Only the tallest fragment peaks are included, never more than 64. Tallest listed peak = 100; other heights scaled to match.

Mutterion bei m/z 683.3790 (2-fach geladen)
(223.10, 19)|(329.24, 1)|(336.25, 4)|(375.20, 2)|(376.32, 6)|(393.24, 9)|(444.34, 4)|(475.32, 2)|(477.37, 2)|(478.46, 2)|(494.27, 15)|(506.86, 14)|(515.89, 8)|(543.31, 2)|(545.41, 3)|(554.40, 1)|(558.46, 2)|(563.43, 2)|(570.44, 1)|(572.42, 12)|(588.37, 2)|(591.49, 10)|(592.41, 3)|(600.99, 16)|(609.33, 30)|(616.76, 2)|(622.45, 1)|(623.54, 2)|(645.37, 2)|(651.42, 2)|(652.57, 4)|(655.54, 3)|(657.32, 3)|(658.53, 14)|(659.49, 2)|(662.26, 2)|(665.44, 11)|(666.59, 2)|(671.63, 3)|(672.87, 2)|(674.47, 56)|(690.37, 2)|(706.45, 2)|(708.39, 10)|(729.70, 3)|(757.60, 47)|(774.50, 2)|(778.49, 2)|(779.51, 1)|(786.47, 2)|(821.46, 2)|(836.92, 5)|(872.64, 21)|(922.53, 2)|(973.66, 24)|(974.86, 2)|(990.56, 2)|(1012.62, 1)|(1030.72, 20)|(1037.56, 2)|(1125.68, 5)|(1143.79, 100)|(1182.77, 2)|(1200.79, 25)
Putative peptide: [TMT6plex]-TLTIVDTGIGM[Oxidation] (confidence 0.50) / [TMT6plex]-TLTLVDTGIGM[Oxidation] (confidence 0.50)
Neutral mass: 1364.743 Da
Ions assigned (best match): y2 (223.10); y3 (336.25); y4-NH3 (376.32); y4 (393.24); b2 (444.34); y5 (494.27); b3 (545.41); y6 (609.33); b4 (658.53); b4 13C (659.49); precursor-H2O 2+ (674.47); y7 (708.39); b5 (757.60); y8 (821.46); b6 (872.64); b7 (973.66); b8 (1030.72); b9-H2O (1125.68); b9 (1143.79); b10 (1200.79)

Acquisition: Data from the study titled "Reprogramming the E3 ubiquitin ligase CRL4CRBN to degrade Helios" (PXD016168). The specimen is from Homo sapiens. The sample: run type: fraction series; strain: Jurkat; material: cells; health: T-cell acute lymphoblastic leukemia cell line; time: 4 hours; tmt channels: vehicle (DMSO) x3, ALV1 1 µM, ALV2 1 µM; fraction: 15. The proteins were cleaved with trypsin. Acquisition: CID on Orbitrap Fusion Lumos. Fragments were measured at unit resolution, so match them within 0.5 m/z.